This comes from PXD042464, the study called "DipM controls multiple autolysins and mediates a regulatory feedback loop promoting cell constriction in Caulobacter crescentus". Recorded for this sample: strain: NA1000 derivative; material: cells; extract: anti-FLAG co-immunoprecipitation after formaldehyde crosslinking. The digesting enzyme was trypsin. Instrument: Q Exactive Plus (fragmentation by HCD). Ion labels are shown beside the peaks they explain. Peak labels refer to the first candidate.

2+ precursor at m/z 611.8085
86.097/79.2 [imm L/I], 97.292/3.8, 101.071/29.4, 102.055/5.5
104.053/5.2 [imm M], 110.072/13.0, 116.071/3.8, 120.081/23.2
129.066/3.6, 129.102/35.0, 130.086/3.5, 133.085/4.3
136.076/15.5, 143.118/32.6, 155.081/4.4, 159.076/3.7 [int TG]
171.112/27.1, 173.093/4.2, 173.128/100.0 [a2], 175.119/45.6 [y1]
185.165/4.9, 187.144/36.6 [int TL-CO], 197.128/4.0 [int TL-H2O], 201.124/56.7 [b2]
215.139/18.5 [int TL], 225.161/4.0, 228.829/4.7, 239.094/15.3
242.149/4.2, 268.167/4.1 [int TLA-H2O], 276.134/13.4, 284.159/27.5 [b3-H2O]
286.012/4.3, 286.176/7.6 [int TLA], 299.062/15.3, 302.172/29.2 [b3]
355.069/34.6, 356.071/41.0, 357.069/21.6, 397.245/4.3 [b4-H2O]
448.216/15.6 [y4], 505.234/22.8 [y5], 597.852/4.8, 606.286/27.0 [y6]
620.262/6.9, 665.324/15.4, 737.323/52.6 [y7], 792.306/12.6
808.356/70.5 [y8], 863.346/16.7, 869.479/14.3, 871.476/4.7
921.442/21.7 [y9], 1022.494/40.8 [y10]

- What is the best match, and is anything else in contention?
  1) TVTLAMTGGTDR - 99%

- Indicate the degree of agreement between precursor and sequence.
  Since the calculated m/z is 611.8084, the error works out to +0.1 ppm.

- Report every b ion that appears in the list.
  b2 and b3.

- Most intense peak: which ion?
  Ion a2 is the peak at m/z 173.128: the first 2 residues (TV), charge 1+, minus CO.